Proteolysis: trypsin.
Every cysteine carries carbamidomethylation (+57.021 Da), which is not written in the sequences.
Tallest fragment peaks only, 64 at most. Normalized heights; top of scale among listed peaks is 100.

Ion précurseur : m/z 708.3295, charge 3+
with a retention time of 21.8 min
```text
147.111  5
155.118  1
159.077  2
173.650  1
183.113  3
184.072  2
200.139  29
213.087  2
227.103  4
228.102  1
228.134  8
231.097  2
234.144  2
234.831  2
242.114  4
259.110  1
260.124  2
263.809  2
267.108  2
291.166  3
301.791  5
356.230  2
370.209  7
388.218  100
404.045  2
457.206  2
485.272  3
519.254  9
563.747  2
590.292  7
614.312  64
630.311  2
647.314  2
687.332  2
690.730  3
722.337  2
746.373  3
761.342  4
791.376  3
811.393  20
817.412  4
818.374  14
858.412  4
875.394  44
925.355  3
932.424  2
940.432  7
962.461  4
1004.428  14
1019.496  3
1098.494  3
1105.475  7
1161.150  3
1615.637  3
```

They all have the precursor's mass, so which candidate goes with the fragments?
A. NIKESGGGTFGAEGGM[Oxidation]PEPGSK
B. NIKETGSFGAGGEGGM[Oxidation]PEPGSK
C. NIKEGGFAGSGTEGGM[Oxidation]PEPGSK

Candidate C, NIKEGGFAGSGTEGGM[Oxidation]PEPGSK. Totals of matched b and y ions: 12 for A, 12 for B and 15 for C.

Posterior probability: 0.99
Peak annotations:
147.111  y1
159.077  internal GT
200.139  a2
213.087  internal TE-H2O
227.103  internal PE
228.134  b2
231.097  internal TE
234.144  y2
242.114  internal PGS
291.166  y3
356.230  b3
370.209  y4-H2O
388.218  y4
485.272  b4
614.312  y6
746.373  b7
761.342  y7
811.393  y9-CH4SO
817.412  b8
818.374  y8
875.394  y9
940.432  y10-CH4SO
1004.428  y10
1105.475  y11